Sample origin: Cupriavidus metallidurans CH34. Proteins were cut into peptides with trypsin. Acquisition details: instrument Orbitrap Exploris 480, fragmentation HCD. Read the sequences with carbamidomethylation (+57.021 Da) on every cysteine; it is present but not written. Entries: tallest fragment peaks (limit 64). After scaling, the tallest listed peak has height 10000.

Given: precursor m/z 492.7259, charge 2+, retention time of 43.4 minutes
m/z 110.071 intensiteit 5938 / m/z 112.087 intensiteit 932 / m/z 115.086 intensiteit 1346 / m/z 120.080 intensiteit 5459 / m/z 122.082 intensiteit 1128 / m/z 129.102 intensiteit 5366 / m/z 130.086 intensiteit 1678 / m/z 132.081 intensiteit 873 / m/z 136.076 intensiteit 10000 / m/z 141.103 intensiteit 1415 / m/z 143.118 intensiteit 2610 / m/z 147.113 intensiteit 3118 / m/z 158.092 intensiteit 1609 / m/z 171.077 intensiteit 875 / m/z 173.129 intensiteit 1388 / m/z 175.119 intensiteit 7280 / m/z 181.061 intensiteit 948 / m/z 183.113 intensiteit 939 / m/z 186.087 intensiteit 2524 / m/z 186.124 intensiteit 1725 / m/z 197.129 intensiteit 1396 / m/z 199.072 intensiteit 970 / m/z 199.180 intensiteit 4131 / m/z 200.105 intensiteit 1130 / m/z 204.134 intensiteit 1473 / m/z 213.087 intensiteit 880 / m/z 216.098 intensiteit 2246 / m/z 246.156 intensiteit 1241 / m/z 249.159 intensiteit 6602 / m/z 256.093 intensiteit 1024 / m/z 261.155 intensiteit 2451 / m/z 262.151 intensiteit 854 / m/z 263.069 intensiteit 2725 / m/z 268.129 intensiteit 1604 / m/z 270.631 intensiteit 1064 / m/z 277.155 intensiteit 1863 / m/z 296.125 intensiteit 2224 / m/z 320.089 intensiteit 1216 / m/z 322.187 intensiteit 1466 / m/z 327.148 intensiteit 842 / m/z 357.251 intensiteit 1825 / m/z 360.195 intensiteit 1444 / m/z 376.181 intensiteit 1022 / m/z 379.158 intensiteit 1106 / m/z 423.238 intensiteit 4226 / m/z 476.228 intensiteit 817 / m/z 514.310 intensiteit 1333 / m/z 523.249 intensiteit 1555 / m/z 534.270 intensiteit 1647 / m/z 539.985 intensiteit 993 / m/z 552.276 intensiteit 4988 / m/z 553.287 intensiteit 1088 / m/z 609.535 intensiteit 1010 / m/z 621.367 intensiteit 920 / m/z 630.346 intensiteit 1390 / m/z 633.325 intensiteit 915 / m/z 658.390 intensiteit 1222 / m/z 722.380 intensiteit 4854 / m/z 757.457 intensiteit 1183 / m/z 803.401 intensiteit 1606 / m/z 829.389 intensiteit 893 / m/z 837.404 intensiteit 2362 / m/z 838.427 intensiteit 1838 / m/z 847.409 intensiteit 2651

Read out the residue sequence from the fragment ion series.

Precursor m/z 492.7259, charge 2+, neutral mass 983.437 Da.

y ladder (C-terminus first), start = water + proton (19.018):
y1 175.119: +156.101 = R
y2 322.187: +147.068 = F
y3 423.238: +101.051 = T
y4 552.276: +129.038 = E
y6 722.380: +170.104 = a gap that may be A + V, or G + L/I (this step gives no order)
y7 837.404: +115.024 = D
Difference between MH+ and the last y ion: 147.04 = M(+15.99)

b ladder as read from the N-terminus, with a proton (1.007) as the base:
b2 263.069: +262.062 = a gap that may be D + M(+15.99), or M + M (this step gives no order)
b3 320.089: +57.020 = G

Between the cleavages of b 320.089 and y 552.276, by the precursor mass: 113.09 = L/I

Peptide: M(+15.99)DGLETFR | calculated mass: 983.438 Da. These steps cannot tell L from I.

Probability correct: 99%
Ions assigned: 175.119 = y1 +R, 322.187 = y2 +F, 423.238 = y3 +T, 552.276 = y4 +E, 722.380 = y6 +GL, 837.404 = y7 +D, 263.069 = b2 +M(+15.99)D, 320.089 = b3 +G, 158.092 = y1-NH3, 534.270 = y4-H2O, 268.129 = y4-NH3^2, 199.072 = b2-CH4SO, 256.093 = b3-CH4SO, 112.087 = Imm-R-NH3, 120.080 = Imm-F